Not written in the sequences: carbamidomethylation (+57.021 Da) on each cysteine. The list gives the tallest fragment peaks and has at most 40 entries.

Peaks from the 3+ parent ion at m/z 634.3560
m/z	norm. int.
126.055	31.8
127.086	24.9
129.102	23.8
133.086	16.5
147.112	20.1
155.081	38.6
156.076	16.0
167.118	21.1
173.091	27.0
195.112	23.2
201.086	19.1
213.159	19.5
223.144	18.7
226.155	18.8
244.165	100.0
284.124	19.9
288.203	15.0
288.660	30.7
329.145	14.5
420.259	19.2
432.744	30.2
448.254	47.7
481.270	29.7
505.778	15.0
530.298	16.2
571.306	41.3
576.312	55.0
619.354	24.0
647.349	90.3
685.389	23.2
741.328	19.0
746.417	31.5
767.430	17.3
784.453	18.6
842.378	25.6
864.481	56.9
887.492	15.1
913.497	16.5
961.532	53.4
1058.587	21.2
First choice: (+26.02)-PAGPVQAVPPPPPVPTEPK (strong, 85%)
Mods: an acetaldehyde adduct on the N-terminus
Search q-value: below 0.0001
Organism: Homo sapiens
Measured neutral mass: 1900.046 Da
Stretches of unproven order: P1-A2, G3-V5, P13-V14, P15-E17
Peak assignments: [(244.17, "y2"), (647.35, "b7"), (864.48, "y8"), (576.31, "b6"), (961.53, "y9"), (448.25, "b5"), (571.31, "y5"), (155.08, "internal-GP"), (746.42, "b8"), (432.74, "y8²⁺"), (481.27, "y9²⁺"), (127.09, "internal-GP-CO"), (619.35, "a7"), (129.10, "y1-H2O"), (195.11, "b2"), (1058.59, "y10"), (167.12, "a2"), (147.11, "y1"), (420.26, "a5"), (226.16, "y2-H2O"), (767.43, "y7")]

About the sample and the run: Sample: Homo sapiens. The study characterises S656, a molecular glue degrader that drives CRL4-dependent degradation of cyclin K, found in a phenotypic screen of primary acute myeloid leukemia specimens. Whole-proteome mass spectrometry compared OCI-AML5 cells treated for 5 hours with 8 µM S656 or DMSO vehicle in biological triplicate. Recorded for this sample: strain: OCI-AML5; material: cells. Digested with trypsin. Which instrument and fragmentation? Q Exactive HF and HCD.